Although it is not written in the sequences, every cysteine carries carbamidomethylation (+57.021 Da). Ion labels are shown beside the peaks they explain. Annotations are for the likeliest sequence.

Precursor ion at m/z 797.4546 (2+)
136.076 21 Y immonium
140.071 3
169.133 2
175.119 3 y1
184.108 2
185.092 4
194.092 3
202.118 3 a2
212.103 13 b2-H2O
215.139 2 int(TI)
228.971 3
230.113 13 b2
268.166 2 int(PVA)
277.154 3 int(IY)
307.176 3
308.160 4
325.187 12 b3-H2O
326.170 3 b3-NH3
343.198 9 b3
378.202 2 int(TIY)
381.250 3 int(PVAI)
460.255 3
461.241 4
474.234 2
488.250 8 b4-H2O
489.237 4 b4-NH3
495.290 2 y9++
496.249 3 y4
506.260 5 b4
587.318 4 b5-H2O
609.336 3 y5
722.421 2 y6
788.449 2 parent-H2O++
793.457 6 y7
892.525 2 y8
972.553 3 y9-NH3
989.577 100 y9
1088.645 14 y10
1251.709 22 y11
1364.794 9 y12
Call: QTIYVPVAILGYTR [0.99]
PTMs: none; Chemical formula: C75H120N18O20; Mass error: +1.3 ppm; Intensity explained: 90%; Bonds covered: 10 of 13; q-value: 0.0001; Neutral mass: 1592.895 Da; Order not fixed by the main ion series: Q1-T2, G11-T13

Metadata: Conditions of this sample: organism: Metallosphaera javensis; material: whole cells; treatment: none (host monoculture). Proteolysis: trypsin. Which instrument and fragmentation? Orbitrap Exploris 480 and HCD.